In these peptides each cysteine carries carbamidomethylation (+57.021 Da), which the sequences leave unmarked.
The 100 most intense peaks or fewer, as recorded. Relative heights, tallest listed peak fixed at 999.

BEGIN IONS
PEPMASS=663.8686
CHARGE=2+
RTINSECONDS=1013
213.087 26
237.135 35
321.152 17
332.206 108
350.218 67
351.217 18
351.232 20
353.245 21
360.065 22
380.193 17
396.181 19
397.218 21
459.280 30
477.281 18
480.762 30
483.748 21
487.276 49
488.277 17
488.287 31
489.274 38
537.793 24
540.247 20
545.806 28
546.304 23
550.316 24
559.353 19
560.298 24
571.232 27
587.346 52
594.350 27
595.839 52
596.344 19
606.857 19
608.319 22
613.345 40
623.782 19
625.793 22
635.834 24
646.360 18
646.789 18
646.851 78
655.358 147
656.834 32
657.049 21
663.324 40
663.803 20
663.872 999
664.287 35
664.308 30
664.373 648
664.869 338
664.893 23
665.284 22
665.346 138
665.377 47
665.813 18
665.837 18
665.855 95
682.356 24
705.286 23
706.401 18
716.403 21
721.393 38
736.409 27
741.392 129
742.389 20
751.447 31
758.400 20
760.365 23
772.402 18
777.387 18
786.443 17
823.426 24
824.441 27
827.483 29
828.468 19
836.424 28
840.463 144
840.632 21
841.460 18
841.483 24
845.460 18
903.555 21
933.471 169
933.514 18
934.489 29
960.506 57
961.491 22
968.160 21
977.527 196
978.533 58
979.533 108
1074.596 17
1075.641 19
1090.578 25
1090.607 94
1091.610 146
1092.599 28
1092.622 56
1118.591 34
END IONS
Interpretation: HVLHVQLNRPN (confidence 99%)
Mods: none | Elemental formula: C58H95N21O15 | Monoisotopic mass: 1325.7317 Da | Explained intensity: 58% | Cleavages seen: 6 of 10 | Organism: Homo sapiens | Measured neutral mass: 1325.723 Da
Assignments: 213.087 (y2-17), 237.135 (b2), 332.206 (b3-18), 350.218 (b3), 459.280 (a4), 480.762 (y8-17^2), 487.276 (b4), 488.277 (b4+i), 489.274 (y8^2), 545.806 (y9^2), 546.304 (y9^2+i), 613.345 (y5), 655.358 (precursor-17^2), 663.872 (precursor^2), 664.373 (precursor^2+i), 664.869 (precursor^2+2i), 741.392 (y6), 823.426 (y7-17), 827.483 (b7), 840.463 (y7), 841.460 (y7+i), 960.506 (y8-17), 977.527 (y8), 978.533 (y8+i), 1090.607 (y9)

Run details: The material is from Homo sapiens. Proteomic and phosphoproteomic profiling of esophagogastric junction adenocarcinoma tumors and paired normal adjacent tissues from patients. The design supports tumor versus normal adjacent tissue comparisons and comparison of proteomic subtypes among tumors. Proteolysis: trypsin. Instrument = autoflex.